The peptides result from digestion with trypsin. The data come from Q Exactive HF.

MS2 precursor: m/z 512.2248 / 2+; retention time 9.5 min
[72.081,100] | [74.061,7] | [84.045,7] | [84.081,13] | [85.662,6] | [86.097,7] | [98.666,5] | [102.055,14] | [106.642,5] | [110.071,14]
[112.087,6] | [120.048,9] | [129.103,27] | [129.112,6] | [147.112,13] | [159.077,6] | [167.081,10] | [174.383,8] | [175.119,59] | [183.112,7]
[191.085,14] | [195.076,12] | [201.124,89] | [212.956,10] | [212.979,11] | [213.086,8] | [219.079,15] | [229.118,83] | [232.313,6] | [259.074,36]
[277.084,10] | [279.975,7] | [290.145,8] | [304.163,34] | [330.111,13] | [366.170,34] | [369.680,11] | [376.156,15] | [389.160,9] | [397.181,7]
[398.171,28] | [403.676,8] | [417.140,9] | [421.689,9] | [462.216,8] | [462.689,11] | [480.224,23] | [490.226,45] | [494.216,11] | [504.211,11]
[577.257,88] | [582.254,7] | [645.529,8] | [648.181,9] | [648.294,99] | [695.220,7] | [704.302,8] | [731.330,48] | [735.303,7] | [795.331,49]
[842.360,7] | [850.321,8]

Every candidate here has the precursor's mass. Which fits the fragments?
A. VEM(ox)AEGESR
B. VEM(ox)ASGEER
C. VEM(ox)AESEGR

B

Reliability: confident
Fragment assignments: 72.08 -> immonium V | 84.05 -> immonium E-18 | 102.06 -> immonium E | 112.09 -> immonium R-17 | 159.08 -> int. AS | 175.12 -> y1 | 191.09 -> int. M(ox)A-28 | 201.12 -> a2 | 219.08 -> int. M(ox)A | 229.12 -> b2 | 259.07 -> int. EM(ox)-18 | 277.08 -> int. EM(ox) | 304.16 -> y2 | 366.17 -> y7-64^2 | 376.16 -> b3 | 389.16 -> y7-18^2 | 398.17 -> y7^2 | 462.69 -> y8^2 | 480.22 -> precursor-64^2 | 490.23 -> y4 | 577.26 -> y5 | 648.29 -> y6 | 731.33 -> y7-64 | 795.33 -> y7